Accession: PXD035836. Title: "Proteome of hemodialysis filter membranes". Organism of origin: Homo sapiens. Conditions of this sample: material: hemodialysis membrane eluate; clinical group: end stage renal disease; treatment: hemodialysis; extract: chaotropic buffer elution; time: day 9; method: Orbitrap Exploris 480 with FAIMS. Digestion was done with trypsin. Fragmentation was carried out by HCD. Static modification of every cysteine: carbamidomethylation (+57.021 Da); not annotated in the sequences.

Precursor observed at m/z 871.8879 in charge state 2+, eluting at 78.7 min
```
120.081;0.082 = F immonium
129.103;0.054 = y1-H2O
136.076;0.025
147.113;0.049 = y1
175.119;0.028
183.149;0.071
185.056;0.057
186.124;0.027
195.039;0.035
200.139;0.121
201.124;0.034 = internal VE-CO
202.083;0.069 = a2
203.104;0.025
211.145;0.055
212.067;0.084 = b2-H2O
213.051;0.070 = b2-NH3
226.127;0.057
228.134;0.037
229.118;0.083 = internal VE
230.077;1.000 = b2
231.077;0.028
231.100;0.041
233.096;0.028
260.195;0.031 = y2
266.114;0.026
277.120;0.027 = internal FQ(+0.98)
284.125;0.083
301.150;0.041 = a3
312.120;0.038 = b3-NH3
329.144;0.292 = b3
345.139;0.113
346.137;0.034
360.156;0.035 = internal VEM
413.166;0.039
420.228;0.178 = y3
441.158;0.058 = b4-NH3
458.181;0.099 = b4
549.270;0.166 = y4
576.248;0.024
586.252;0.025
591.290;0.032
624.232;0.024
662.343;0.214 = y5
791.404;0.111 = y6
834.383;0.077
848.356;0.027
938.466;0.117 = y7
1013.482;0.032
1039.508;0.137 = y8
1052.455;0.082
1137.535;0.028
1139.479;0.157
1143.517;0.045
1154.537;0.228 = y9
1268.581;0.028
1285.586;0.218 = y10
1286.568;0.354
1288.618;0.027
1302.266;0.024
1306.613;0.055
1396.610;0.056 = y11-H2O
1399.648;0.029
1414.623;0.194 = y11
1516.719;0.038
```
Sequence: DNVEMDTFQ(+0.98)IECLK
Estimated probability: 0.99
Molecular formula: C73H115N17O28S2 | Calculated mass: 1741.7539 Da | Mass error: +4.2 ppm | Cleavages seen: 12 of 13 | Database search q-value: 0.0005 | Source protein: Mannan-binding lectin serine protease 1 (MASP1, P48740) | Position in protein: 338-351 | Species: Homo sapiens | Measured neutral mass: 1741.761 Da | Order not fixed by the main ion series: D1-N2